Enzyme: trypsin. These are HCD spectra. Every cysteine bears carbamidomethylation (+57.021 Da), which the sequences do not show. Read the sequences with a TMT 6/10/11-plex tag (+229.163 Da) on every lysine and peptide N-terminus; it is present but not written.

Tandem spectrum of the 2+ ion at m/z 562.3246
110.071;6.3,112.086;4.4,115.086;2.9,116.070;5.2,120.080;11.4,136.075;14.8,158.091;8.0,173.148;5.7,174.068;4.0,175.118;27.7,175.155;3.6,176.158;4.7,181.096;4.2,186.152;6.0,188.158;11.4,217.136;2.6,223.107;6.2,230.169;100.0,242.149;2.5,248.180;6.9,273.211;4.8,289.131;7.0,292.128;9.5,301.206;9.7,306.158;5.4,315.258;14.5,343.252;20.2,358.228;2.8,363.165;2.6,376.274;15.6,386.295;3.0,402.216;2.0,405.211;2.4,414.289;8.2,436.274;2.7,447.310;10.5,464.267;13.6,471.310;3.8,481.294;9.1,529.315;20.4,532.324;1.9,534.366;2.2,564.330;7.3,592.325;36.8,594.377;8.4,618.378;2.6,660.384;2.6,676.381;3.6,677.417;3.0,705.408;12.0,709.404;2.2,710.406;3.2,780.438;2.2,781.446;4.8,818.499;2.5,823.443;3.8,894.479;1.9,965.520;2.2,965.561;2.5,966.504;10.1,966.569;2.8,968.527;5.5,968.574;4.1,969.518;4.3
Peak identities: 175.118 -> y1; 306.158 -> y2; 532.324 -> y4; 660.384 -> y5; 823.443 -> y6; 301.206 -> b1; 464.267 -> b2; 592.325 -> b3; 705.408 -> b4; 818.499 -> b5; 158.091 -> y1-NH3; 289.131 -> y2-NH3; 402.216 -> y3-NH3; 273.211 -> a1; 436.274 -> a2; 564.330 -> a3; 677.417 -> a4; 405.211 -> int. YQI; 112.086 -> immonium R-NH3; 136.075 -> immonium Y; 230.169 -> cleaved tag
Peptide: AYQILMR, near certain, 99%
Mods: only the fixed ones; Chemical formula: C48[13C]4H87N12[15N]O12S; Monoisotopic mass: 1122.6422 Da; Error: -6.8 ppm; Matched intensity: 51%; Order taken from the database: none